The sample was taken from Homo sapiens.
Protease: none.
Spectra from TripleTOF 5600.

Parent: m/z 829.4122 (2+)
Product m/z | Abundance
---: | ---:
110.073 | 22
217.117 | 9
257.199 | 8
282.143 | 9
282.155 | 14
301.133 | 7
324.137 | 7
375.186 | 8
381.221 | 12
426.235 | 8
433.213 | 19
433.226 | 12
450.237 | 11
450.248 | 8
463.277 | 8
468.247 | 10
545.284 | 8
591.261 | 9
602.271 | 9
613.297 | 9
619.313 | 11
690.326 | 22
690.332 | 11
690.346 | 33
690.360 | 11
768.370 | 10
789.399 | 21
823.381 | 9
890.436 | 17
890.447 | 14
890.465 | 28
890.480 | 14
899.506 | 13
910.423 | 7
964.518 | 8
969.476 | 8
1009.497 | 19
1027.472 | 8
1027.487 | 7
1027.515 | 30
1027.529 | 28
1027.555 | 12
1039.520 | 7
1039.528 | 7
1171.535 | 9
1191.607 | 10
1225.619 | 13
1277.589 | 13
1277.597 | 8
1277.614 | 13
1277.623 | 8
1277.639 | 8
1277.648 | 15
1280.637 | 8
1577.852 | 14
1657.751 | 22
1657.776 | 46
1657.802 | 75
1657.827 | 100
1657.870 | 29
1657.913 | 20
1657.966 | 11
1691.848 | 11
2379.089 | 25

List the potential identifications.
#1 [Gln->pyro-Glu]-QAVVSYHTVAWSNGR (99%)

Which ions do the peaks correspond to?
110.07 = imm H, 282.14 = b(3), 381.22 = b(4), 433.21 = y(4), 450.24 = b(5)-H2O, 468.25 = b(5), 602.27 = y(5)-NH3, 613.30 = b(11)++, 619.31 = y(5), 690.33 = y(6), 768.37 = b(7), 789.40 = y(7), 890.45 = y(8), 1009.50 = y(9)-H2O, 1027.52 = y(9), 1039.52 = b(10), 1225.62 = b(11), 1277.60 = y(11), 1657.80 = prec

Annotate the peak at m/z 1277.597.
That peak, m/z 1277.597, is y(11): the last 11 residues (SYHTVAWSNGR), charge 1+.

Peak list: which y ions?
y4, y5, y6, y7, y8, y9 and y11.